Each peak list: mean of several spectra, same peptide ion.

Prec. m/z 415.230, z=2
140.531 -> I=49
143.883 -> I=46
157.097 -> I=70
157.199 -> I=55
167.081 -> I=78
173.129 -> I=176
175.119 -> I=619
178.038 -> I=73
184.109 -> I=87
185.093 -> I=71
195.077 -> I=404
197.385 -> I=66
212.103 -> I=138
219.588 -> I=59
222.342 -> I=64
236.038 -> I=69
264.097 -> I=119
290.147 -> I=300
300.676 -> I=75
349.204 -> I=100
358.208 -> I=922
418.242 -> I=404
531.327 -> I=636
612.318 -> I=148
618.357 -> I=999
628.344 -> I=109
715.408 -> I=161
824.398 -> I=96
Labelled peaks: 618.357 y5; 358.208 y6++; 531.327 y4; 175.119 y1; 418.242 y3; 195.077 b2-NH3; 290.147 y2; 715.408 y6; 212.103 b2; 349.204 y6-H2O++; 184.109 a2; 167.081 PS-H2O internal; 300.676 y5-H2O++; 185.093 PS internal; 157.097 PS-CO internal
Peptide matches:
* NPSLKDR, probability 0.99
Mods: none
Matched intensity: 82%

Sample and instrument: Ions fragmented via HCD.